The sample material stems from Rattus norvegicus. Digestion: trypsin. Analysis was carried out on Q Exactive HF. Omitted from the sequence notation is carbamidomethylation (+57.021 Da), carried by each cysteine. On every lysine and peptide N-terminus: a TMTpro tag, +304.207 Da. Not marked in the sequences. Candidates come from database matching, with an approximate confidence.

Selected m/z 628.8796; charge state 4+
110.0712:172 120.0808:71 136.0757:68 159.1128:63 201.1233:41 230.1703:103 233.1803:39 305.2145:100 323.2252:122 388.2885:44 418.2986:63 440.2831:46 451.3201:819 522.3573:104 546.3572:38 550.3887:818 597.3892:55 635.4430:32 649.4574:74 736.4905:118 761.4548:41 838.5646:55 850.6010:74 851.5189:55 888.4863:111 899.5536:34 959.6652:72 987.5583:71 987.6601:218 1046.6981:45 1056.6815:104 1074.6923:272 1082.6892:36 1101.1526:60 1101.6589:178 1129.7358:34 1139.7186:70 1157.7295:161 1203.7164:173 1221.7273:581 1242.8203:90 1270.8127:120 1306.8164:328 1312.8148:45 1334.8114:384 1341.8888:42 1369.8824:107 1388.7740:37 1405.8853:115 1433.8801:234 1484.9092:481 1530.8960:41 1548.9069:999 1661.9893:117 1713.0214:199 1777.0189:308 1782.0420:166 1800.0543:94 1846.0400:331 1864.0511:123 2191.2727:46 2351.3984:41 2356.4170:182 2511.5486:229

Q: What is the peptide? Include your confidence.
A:
1. KLHSM[+15.9949]IVDLDSVVK (confidence 98%)

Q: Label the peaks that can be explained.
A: 110.0712 = imm. H, 305.2145 = whole tag, 451.3201 = y1, 550.3887 = y2, 649.4574 = y3, 736.4905 = y4, 850.6010 = b2, 851.5189 = y5, 959.6652 = a3, 987.6601 = b3, 1046.6981 = a4, 1056.6815 = b4-18, 1074.6923 = b4, 1157.7295 = b5-64, 1203.7164 = b5-18, 1221.7273 = b5, 1270.8127 = b6-64, 1306.8164 = a6, 1334.8114 = b6, 1369.8824 = b7-64, 1405.8853 = a7, 1433.8801 = b7, 1484.9092 = b8-64, 1530.8960 = b8-18, 1548.9069 = b8, 1661.9893 = b9, 1713.0214 = b10-64, 1777.0189 = b10, 1800.0543 = b11-64, 1846.0400 = b11-18, 1864.0511 = b11

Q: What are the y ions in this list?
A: y1, y2, y3, y4 and y5.